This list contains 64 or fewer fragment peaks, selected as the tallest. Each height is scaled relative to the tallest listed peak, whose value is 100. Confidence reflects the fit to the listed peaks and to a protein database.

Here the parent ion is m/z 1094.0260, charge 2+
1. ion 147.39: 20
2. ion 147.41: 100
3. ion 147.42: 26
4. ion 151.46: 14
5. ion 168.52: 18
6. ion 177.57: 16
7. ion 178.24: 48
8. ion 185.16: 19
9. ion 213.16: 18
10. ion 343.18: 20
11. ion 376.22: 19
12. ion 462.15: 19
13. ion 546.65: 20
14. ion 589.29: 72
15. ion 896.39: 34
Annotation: 589.29 -> y5; 896.39 -> y7 +C[Carbamidomethyl]F; 213.16 -> b2 +VL; 376.22 -> b3 +Y; 185.16 -> a2
Interpretation: VLYAGAGTTGMGLVC[Carbamidomethyl]FPDETK
ID confidence: low
Neutral mass: 2186.037 Da

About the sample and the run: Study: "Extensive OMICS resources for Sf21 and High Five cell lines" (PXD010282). Species listed for the study: Spodoptera frugiperda and Trichoplusia ni. Sample conditions: strain: High Five; material: cells; extract: tryptic peptides, high pH reversed-phase prefractionated; method: MaxQuant Andromeda peak list, HCD FTMS. Proteins were digested with trypsin. Fragment peaks have been charge-reduced to 1+ wherever their charge could be determined.